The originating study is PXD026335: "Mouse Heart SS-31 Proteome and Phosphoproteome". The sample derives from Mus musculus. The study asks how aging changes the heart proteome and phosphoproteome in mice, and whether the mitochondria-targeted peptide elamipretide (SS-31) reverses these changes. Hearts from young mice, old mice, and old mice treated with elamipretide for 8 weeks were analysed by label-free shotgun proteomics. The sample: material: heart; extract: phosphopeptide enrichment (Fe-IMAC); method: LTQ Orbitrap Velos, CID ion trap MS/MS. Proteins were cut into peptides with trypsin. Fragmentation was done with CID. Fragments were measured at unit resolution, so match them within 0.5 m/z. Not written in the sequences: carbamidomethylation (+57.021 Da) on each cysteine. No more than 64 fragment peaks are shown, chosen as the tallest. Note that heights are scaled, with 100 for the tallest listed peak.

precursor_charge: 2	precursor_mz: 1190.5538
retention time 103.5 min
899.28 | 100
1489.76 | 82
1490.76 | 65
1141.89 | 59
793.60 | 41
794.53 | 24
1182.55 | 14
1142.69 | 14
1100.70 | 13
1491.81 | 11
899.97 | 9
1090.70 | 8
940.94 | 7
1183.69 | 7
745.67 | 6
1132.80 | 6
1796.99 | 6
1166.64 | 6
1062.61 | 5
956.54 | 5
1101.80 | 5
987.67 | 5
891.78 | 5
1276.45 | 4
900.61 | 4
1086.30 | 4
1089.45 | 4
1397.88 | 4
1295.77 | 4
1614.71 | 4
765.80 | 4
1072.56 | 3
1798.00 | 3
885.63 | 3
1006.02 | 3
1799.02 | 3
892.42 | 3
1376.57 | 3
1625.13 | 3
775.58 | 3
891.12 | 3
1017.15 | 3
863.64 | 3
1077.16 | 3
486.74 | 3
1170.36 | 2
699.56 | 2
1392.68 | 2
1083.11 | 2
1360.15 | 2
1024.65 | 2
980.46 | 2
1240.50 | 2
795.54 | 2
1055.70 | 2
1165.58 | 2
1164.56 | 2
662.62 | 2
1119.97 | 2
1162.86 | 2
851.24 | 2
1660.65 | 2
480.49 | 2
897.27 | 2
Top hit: SLAMT[+79.9663]PPLPPLPEASVYDMDR
Confidence in the match: fair
Other possibilities: S[+79.9663]LAMTPPLPPLPEASVYDMDR (speculative)
Protein match: Sorbin and SH3 domain containing 1 (Sorbs1, A0A5F8MPJ2)
Measured neutral mass: 2379.093 Da
Peak annotations under the best match: 793.60 (b(8)-H3PO4); 794.53 (b(8)-H3PO4 M+1); 863.64 (a(8)); 899.28 (y(16)(2+)); 956.54 (y(8)); 987.67 (b(10)-H3PO4); 1090.70 (y(19)(2+)); 1100.70 (b(11)-H3PO4); 1101.80 (b(11)-H3PO4 M+1); 1141.89 (prec-H3PO4(2+)); 1164.56 (y(10)-H2O); 1165.58 (y(10)-NH3); 1182.55 (y(10)); 1183.69 (y(10) M+1); 1392.68 (y(12)); 1397.88 (b(14)-H3PO4); 1489.76 (y(13)); 1490.76 (y(13) M+1); 1796.99 (y(16)); 1798.00 (y(16) M+1)